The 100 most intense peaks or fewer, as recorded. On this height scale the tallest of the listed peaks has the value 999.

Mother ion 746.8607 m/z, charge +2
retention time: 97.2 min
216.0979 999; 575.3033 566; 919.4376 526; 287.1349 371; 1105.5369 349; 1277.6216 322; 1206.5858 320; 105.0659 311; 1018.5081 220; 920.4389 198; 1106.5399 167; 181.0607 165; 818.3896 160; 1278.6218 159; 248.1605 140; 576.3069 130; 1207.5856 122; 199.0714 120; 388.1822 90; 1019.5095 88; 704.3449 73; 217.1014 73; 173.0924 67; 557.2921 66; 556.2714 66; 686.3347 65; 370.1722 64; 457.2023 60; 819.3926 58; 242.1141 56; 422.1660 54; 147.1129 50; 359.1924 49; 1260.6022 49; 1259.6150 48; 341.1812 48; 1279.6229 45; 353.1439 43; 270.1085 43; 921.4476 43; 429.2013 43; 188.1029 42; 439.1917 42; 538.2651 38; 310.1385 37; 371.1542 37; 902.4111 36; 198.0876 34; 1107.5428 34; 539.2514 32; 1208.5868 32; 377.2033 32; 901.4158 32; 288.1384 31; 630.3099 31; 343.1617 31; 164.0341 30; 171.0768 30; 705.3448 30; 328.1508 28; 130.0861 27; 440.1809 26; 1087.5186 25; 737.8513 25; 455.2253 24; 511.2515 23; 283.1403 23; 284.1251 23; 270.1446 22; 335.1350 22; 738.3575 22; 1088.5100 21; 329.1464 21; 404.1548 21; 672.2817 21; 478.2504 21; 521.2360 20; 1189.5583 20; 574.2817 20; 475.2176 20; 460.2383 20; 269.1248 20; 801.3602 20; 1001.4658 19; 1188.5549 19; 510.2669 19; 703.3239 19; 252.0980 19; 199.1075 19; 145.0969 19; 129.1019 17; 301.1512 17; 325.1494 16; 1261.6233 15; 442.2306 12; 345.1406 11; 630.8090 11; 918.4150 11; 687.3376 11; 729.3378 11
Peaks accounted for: 147.1129 [y1] | 248.1605 [y2] | 377.2033 [y3] | 478.2504 [y4] | 575.3033 [y5] | 704.3449 [y6] | 818.3896 [y7] | 919.4376 [y8] | 1018.5081 [y9] | 1105.5369 [y10] | 1206.5858 [y11] | 1277.6216 [y12] | 216.0979 [b2] | 287.1349 [b3] | 388.1822 [b4] | 475.2176 [b5] | 574.2817 [b6] | 918.4150 [b9] | 129.1019 [y1-H2O] | 130.0861 [y1-NH3] | 359.1924 [y3-H2O] | 460.2383 [y4-H2O] | 557.2921 [y5-H2O] | 686.3347 [y6-H2O] | 801.3602 [y7-NH3] | 902.4111 [y8-NH3] | 1087.5186 [y10-H2O] | 1189.5583 [y11-NH3] | 1259.6150 [y12-H2O] | 1260.6022 [y12-NH3] | 630.3099 [y12-H2O²⁺] | 198.0876 [b2-H2O] | 199.0714 [b2-NH3] | 269.1248 [b3-H2O] | 270.1085 [b3-NH3] | 370.1722 [b4-H2O] | 371.1542 [b4-NH3] | 457.2023 [b5-H2O] | 556.2714 [b6-H2O] | 188.1029 [a2] | 737.8513 [prec-H2O²⁺] | 145.0969 [int. AT-CO] | 173.0924 [int. AT] | 199.1075 [int. PT] | 283.1403 [int. QAT-H2O] | 301.1512 [int. QAT] | 310.1385 [int. EPT-H2O] | 328.1508 [int. EPT] | 345.1406 [int. TNE] | 429.2013 [int. PTET] | 217.1014 [b2 isotope] | 288.1384 [b3 isotope] | 576.3069 [y5 isotope] | 630.8090 [y12-H2O²⁺ isotope] | 687.3376 [y6-H2O isotope] | 705.3448 [y6 isotope] | 738.3575 [prec-H2O²⁺ isotope] | 819.3926 [y7 isotope] | 920.4389 [y8 isotope] | 921.4476 [y8 2nd isotope] | 1019.5095 [y9 isotope] | 1106.5399 [y10 isotope] | 1107.5428 [y10 2nd isotope] | 1207.5856 [y11 isotope] | 1208.5868 [y11 2nd isotope] | 1278.6218 [y12 isotope] | 1279.6229 [y12 2nd isotope]
Leading candidate: SQATSVTNEPTETK (prob. 0.99)
Formula: C60H101N17O27; Calculated monoisotopic mass: 1491.7053 Da; Mass error: +1.0 ppm; Share of listed intensity explained: 84%; Bonds covered: 12 of 13; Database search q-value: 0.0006; Measured neutral mass: 1491.707 Da

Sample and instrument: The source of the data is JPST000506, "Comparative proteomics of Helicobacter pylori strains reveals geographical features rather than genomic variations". Digestion protease: trypsin.